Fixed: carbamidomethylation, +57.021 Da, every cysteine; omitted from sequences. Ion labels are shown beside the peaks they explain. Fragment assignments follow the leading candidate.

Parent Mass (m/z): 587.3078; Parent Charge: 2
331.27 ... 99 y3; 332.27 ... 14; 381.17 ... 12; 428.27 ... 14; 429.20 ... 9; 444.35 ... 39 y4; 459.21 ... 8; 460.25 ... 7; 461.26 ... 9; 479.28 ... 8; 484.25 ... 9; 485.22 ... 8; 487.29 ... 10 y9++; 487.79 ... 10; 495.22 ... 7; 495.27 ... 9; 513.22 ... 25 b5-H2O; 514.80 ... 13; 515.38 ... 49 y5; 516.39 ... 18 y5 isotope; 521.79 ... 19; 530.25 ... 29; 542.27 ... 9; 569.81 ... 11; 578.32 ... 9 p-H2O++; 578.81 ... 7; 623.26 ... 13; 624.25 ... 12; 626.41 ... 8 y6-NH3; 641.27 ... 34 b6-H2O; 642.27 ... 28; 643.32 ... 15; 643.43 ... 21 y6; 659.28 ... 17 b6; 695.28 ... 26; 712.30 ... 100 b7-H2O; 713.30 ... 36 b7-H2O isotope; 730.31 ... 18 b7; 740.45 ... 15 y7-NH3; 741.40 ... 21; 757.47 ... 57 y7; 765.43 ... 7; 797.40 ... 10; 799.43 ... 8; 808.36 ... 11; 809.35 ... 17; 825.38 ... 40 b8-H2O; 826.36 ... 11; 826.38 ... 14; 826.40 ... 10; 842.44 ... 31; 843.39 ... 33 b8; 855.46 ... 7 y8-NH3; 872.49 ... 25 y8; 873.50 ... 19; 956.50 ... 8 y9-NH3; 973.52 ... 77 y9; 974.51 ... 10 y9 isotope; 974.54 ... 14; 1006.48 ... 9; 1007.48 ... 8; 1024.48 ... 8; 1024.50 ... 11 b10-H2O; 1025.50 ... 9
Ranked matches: {"EATDNQAIKAL": "confident"}
Bond coverage: 7 of 10
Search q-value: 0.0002
Organism: Homo sapiens
Precursor neutral mass: 1172.601 Da
Order taken from the database: E1-A2, K9-L11

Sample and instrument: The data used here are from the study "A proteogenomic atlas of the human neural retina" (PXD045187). The sample was obtained from Homo sapiens. Proteogenomic atlas of the healthy human neural retina, combining long-read RNA sequencing, whole-genome sequencing and shotgun proteomics to find novel transcript and protein isoforms. Neural retina from three donors without visual impairment was digested with several proteases to maximise coverage and searched against a custom database of predicted novel open reading frames. Sample details: material: neural retina; clinical group: healthy (no visual impairment). The protease here was chymotrypsin. What were the spectra measured on? timsTOF Pro 2. Fragment m/z values are accurate only to about 0.5.